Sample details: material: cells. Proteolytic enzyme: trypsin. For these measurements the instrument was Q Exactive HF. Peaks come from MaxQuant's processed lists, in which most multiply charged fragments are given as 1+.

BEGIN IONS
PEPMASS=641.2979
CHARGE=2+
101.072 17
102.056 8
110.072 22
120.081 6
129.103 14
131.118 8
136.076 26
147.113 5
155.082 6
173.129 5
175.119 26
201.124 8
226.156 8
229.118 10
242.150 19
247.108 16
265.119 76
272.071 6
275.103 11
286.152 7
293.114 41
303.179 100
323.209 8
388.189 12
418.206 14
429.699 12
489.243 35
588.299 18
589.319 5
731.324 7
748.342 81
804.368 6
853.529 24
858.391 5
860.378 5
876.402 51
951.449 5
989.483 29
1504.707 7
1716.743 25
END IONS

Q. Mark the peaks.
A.
101.072	Q immonium
102.056	a1
136.076	Y immonium
175.119	y1
242.150	LQ internal
265.119	a2
275.103	b2-H2O
286.152	y2-NH3
293.114	b2
303.179	y2
388.189	b3-H2O
418.206	y3
429.699	y7-H2O^2
489.243	y4
748.342	y6
858.391	y7-H2O
876.402	y7
989.483	y8

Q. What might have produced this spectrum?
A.
* EYLQC(cam)VADQR - 99%

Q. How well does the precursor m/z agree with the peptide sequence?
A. Referenced to the computed m/z of 641.2982, the error is -0.5 ppm.

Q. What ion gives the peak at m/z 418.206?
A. The peak at m/z 418.206 is the ion y3, which here means the last 3 residues (DQR), charge 1+.

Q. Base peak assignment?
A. mz=303.179; ion=y2; description=the last 2 residues (QR), charge 1+

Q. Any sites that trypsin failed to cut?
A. None present.